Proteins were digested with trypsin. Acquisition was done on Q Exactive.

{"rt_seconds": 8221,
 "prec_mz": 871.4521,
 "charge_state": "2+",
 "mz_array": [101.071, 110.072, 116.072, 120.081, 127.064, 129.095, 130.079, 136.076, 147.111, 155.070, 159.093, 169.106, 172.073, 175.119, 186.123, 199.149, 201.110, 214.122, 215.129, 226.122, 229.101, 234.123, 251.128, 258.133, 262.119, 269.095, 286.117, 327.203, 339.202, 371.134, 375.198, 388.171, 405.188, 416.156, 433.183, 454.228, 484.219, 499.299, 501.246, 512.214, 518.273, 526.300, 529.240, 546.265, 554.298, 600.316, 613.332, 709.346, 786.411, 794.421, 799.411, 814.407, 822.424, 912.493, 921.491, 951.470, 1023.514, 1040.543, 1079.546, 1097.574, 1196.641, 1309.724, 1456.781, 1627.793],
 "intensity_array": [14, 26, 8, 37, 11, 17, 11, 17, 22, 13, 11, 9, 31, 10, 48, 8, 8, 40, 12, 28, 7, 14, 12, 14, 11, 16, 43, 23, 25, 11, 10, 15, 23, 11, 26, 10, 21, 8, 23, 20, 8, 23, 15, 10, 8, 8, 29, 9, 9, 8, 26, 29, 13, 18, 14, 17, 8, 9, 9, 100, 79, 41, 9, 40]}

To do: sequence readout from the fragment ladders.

A precursor at m/z 871.4521 with charge 2+ means a neutral mass of 1740.890 Da.

In the y series, reading runs from the C-terminus and begins at water plus a proton (19.018):
y1 147.111: +128.093 = K
y(n) 526.300: +379.189 = an unresolved gap
y(n) 613.332: +87.032 = S
y(n) 799.411: +186.079 = W
y(n) 912.493: +113.082 = L/I
y(n) 1040.543: +128.050 = Q
y(n) 1097.574: +57.031 = G
y(n) 1196.641: +99.067 = V
y(n) 1309.724: +113.083 = L/I
y(n) 1456.781: +147.057 = F
Remaining mass between the last y ion and MH+: 285.12 = an unresolved gap

b series (read from the N-terminus; start 1.007, a proton):
b2 172.073: +171.066 = possibly G + N
b3 286.117: +114.044 = N
b4 433.183: +147.066 = F
b5 546.265: +113.082 = L/I

That gives [171.066 Da]NFLVGQLWS[379.189 Da]K; these steps do not settle the rest. Mass does not tell L from I, so L stands for either.

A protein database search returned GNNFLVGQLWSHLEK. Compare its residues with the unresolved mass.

GN weighs 171.064, for the gap of 171.066.
HLE weighs 379.186, for the gap of 379.189.
Total: 1740.895 Da calculated, 1740.890 Da from the precursor.

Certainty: secure
Matched peaks: 101.071 is imm. Q, 110.072 is imm. H, 120.081 is imm. F, 147.111 is y1, 159.093 is imm. W, 172.073 is b2, 234.123 is internal NF-CO, 262.119 is internal NF, 286.117 is b3, 405.188 is a4, 416.156 is b4-NH3, 433.183 is b4, 518.273 is a5, 526.300 is y4, 529.240 is b5-NH3, 546.265 is b5, 613.332 is y5, 799.411 is y6, 912.493 is y7, 1023.514 is y8-NH3, 1040.543 is y8, 1079.546 is y9-H2O, 1097.574 is y9, 1196.641 is y10, 1309.724 is y11, 1456.781 is y12